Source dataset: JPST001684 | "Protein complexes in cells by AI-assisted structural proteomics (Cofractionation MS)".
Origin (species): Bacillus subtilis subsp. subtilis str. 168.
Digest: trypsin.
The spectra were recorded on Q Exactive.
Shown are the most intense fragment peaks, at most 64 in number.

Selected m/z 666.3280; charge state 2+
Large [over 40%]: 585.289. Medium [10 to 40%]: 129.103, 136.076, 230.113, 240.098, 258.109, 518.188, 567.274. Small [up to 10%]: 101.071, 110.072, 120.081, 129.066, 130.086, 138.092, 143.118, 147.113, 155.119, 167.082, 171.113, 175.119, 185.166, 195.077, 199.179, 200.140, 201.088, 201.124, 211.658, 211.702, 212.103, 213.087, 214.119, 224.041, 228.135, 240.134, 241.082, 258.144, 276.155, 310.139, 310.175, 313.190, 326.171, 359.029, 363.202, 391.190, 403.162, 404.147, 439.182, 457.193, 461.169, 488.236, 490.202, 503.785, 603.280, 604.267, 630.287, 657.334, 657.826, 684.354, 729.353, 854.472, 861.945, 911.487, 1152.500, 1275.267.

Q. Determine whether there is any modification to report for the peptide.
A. No modifications to list.

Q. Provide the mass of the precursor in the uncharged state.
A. By the relation M = (m/z − 1.00728) × 2, M is 1330.641 Da.

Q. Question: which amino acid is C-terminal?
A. Residue: lysine (K).

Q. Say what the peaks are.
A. [(147.113, "y1 +K"), (276.155, "y2 +E"), (488.236, "y4 +PD"), (585.289, "y5 +P"), (684.354, "y6 +V"), (911.487, "y9 +GGI"), (258.109, "b2 +QE"), (129.103, "y1-H2O"), (130.086, "y1-NH3"), (258.144, "y2-H2O"), (567.274, "y5-H2O"), (240.098, "b2-H2O"), (241.082, "b2-NH3"), (403.162, "b3-H2O"), (404.147, "b3-NH3"), (461.169, "b4-NH3"), (518.188, "b5-NH3"), (630.287, "b6-H2O"), (729.353, "b7-H2O"), (101.071, "a1"), (230.113, "a2"), (143.118, "internal GI-CO"), (171.113, "internal GI"), (213.087, "internal PD"), (228.135, "internal GGI"), (310.139, "internal PPD"), (439.182, "internal PPDE"), (136.076, "imm(Y)")]

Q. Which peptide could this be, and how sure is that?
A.
#1 QEYGGIVPPDEK (confident, 99%)

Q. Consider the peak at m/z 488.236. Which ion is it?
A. That's y4 at m/z 488.236, in other words the last 4 residues (PDEK), charge 1+.